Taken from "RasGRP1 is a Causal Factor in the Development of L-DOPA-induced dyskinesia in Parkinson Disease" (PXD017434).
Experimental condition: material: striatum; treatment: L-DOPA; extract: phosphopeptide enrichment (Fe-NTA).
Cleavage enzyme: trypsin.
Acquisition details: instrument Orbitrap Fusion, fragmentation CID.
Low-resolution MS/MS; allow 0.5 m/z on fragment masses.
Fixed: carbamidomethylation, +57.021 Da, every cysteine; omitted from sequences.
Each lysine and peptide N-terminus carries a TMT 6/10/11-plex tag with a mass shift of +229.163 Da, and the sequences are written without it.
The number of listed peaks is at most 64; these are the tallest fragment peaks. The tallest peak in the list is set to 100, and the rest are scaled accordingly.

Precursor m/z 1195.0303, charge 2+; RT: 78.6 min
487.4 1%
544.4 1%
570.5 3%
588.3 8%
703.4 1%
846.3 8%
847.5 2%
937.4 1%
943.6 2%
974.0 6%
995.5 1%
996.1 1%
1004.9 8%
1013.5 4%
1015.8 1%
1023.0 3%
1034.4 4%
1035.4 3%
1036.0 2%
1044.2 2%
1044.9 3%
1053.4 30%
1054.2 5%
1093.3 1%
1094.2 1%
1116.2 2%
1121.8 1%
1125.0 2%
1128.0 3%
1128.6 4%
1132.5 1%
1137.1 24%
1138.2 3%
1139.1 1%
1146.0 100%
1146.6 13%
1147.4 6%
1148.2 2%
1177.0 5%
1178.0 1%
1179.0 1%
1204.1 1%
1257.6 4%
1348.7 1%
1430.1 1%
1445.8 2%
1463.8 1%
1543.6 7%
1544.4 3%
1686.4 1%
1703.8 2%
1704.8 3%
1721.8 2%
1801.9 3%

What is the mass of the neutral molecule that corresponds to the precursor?
Subtract 1.00728 from the m/z and multiply the result by 2: 2388.046 Da.

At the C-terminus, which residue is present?
Arginine (R)

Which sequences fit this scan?
1) DSGLEDGRES(ph)PSFDTPSQR (probable, 85%)
2) something else (unlikely, 15%)

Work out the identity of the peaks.
y5 = 588.3, b6 = 846.3, b6 isotope = 847.5, y8 = 937.4, y18-H3PO4^2 = 974.0, y18^2 = 1023.0, y9 = 1034.4, y9 isotope = 1035.4, parent-H3PO4^2 = 1146.0, b10-H3PO4 = 1257.6, y13-H3PO4 = 1445.8, y13 = 1543.6, y13 isotope = 1544.4, b14-H3PO4 = 1703.8, b14 = 1801.9

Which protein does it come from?
Sodium-driven chloride bicarbonate exchanger (Slc4a10, Q5DTL9), residues 80 to 98.

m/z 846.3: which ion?
The peak at m/z 846.3 belongs to b6, i.e. the first 6 residues (DSGLED), charge 1+.

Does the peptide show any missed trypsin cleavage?
missed=1; after R8.